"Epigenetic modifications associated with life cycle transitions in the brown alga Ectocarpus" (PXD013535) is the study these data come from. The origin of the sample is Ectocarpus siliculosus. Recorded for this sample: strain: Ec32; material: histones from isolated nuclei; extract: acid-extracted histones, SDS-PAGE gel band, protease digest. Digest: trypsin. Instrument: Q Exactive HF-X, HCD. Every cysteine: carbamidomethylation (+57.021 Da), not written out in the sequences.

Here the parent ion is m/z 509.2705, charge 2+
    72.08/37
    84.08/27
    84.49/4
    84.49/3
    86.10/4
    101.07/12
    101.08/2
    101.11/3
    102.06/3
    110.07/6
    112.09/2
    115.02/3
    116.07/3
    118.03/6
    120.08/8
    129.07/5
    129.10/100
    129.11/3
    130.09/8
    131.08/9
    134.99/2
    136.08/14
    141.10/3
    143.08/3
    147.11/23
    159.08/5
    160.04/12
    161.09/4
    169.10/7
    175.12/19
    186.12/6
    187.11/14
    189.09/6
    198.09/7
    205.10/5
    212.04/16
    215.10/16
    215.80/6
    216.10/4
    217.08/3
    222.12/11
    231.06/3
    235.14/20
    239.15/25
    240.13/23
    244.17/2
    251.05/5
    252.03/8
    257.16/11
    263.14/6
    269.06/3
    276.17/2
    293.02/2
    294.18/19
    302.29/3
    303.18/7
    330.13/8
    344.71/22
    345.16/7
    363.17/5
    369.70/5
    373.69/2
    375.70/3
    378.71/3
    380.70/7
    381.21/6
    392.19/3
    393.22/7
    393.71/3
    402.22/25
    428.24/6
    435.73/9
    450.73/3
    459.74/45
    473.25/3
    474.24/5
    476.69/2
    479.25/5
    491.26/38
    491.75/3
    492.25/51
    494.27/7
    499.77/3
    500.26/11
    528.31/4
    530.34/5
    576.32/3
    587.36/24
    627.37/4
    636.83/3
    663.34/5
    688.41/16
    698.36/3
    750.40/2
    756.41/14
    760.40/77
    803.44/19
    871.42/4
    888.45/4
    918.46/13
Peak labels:
mz,ion
175.12,y1
303.18,y2
530.34,y4
587.36,y5
294.18,y5++
688.41,y6
344.71,y6++
803.44,y7
402.22,y7++
918.46,y8
459.74,y8++
215.10,b2
330.13,b3
257.16,y4-NH3++
393.22,y7-H2O++
393.71,y7-NH3++
450.73,y8-H2O++
187.11,a2
500.26,prec-H2O++
72.08,immonium V
84.08,immonium K-NH3
101.07,immonium Q
101.11,immonium K
112.09,immonium R-NH3
Putative peptide: VDDTGKVQR
Match confidence: very high
Precursor mass error: +1.3 ppm | Explained intensity: 35% | Bond coverage: 7 of 8 | Protein match: Ubiquitin (Esi_0070_0049, D8LS65) | Location: 80-88 | Organism: Ectocarpus siliculosus | Order not shown by the fragments: K6-V7